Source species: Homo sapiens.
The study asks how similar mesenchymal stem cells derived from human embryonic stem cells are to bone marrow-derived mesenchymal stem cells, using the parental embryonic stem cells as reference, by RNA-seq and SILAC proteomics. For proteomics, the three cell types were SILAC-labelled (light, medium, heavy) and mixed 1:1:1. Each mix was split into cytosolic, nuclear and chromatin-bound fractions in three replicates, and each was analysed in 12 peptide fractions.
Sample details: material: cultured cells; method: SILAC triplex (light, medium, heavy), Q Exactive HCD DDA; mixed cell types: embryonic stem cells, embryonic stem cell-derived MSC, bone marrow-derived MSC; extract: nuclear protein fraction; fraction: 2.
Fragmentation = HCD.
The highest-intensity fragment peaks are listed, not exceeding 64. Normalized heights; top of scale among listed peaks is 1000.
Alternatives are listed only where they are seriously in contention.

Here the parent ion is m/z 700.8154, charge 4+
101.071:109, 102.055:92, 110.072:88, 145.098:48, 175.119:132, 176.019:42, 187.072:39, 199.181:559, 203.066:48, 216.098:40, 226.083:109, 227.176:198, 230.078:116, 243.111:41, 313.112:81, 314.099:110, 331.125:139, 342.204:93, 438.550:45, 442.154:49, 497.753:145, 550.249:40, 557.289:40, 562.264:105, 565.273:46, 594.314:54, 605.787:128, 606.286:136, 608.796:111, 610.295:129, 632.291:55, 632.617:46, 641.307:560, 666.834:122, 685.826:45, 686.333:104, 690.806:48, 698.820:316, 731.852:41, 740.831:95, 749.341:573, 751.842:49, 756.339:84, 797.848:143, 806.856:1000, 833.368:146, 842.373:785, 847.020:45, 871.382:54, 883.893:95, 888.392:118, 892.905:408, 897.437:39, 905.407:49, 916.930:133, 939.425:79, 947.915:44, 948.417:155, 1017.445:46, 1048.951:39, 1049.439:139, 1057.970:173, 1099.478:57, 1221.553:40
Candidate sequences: {"LLDNTESDQTADTDASESHHSTNRR": 0.99}
Molecular formula: C109H174N38O49; Calculated monoisotopic mass: 2799.2292 Da; Backbone bonds with an ion: 15 of 24; Protein's organism: Homo sapiens; Precursor neutral mass: 2799.232 Da
Peak identities: 101.071: immonium Q, 102.055: immonium E, 110.072: immonium H, 175.119: y(1), 187.072: int. AD, 199.181: a(2), 203.066: int. SD, 216.098: int. NT, 227.176: b(2), 230.078: int. DN, 313.112: int. DNT-H2O, 331.125: int. DNT, 342.204: b(3), 497.753: y(8)²⁺, 557.289: b(5), 562.264: y(9)²⁺, 605.787: y(10)²⁺, 606.286: y(10)²⁺ iso1, 632.291: y(11)-H2O²⁺, 641.307: y(11)²⁺, 686.333: b(6), 698.820: y(12)²⁺, 740.831: y(13)-NH3²⁺, 749.341: y(13)²⁺, 756.339: b(7)-NH3, 797.848: y(14)-H2O²⁺, 806.856: y(14)²⁺, 833.368: y(15)-H2O²⁺, 842.373: y(15)²⁺, 871.382: b(8)-NH3, 883.893: y(16)-H2O²⁺, 888.392: b(8), 892.905: y(16)²⁺, 947.915: y(17)-H2O²⁺, 948.417: y(17)-NH3²⁺, 1048.951: y(19)-H2O²⁺, 1049.439: y(19)-NH3²⁺, 1057.970: y(19)²⁺, 1099.478: b(10)-H2O